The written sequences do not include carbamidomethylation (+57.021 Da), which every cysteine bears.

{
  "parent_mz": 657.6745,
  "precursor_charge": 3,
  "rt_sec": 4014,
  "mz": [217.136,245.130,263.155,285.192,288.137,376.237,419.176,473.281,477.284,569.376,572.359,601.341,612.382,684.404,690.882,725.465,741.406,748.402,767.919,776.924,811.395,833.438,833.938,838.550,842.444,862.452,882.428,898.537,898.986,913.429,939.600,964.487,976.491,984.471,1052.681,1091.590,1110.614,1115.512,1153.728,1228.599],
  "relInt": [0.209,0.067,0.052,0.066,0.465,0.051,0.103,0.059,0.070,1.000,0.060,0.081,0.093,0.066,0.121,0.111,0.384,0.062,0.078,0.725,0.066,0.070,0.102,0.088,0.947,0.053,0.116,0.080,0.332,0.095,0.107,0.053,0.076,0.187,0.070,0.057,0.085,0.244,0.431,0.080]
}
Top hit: [+43.0058]-MIMATNRPDTLDPALLR
Estimated confidence: 99%
Calculated monoisotopic mass: 1970.0078 Da
Precursor error: -3.1 ppm
Bonds covered: 9 of 16
Protein: 26S proteasome regulatory subunit 10B (PSMC6, P62333)
Location: 275-291
Neutral mass: 1970.002 Da
Order not fixed by the main ion series: N6-R7, P8-D9, T10-L11, P13-R17
Identified fragments: y5 569.376; y5++ 285.192; y6 684.404; y8 898.537; y10 1110.614; y12++ 690.882; y13++ 741.406; y14++ 776.924; y15++ 842.444; y16++ 898.986; b2 288.137; b3 419.176; y14-H2O++ 767.919; y15-H2O++ 833.438; y15-NH3++ 833.938; internal IM-CO 217.136; internal IM 245.130

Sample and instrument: This one is from Homo sapiens. Sample conditions: strain: BT-474; material: cultured breast cancer cells; extract: full proteome, hydrophilic strong anion exchange fractionation; fraction: 4. Proteolytic enzyme: trypsin. Fragmentation was done with HCD.